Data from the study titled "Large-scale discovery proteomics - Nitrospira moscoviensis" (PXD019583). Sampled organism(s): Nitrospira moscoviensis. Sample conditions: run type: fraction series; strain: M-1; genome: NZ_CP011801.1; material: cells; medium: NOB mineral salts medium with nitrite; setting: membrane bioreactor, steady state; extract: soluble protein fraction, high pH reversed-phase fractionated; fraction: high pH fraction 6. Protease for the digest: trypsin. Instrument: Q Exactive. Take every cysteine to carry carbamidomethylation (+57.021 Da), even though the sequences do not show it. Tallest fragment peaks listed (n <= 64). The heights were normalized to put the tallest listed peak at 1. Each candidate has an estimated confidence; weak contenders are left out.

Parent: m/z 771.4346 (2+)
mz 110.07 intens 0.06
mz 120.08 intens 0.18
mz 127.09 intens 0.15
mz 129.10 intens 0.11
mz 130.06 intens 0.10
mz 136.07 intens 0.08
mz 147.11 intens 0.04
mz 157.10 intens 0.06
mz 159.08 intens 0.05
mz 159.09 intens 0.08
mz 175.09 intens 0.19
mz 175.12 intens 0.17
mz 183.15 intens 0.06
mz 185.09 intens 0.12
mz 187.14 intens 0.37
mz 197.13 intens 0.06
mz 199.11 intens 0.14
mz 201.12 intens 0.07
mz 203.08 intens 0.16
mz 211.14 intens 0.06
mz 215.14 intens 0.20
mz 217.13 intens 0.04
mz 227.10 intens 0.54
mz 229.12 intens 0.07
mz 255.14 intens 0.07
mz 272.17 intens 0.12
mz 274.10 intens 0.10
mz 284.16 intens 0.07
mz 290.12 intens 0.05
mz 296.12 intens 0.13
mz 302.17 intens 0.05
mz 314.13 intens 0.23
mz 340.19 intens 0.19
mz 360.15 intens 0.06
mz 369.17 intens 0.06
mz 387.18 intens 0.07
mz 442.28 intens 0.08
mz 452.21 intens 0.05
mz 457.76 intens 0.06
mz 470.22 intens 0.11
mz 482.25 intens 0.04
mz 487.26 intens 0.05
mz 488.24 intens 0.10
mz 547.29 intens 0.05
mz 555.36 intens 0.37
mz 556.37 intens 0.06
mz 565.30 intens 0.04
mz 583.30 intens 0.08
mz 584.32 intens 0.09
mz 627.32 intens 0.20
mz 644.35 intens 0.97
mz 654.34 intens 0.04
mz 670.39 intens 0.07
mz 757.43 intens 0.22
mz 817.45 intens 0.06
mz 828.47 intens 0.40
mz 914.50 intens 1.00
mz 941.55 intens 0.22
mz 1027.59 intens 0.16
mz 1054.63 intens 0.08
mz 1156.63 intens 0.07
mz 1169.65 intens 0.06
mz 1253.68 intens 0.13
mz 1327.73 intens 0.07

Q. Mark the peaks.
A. 120.08 imm(F), 175.12 y1, 187.14 a2, 197.13 b2-H2O, 215.14 b2, 274.10 internal SAD, 284.16 b3-H2O, 302.17 b3, 387.18 internal LSAD, 470.22 b5-H2O, 547.29 y4, 583.30 b6-H2O, 627.32 y5-NH3, 644.35 y5, 757.43 y6, 828.47 y7, 941.55 y8, 1054.63 y9, 1169.65 y10, 1327.73 y12

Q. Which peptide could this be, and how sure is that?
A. TLSADLLALPPFQR - 0.99
Likely also present: AMSPELPFDIGLPR (2+, m/z 771.90): 203.08 b2, 272.17 y2, 290.12 b3, 555.36 y5, 670.39 y6, 817.45 y7, 914.50 y8, 1027.59 y9, 1156.63 y10, 1253.68 y11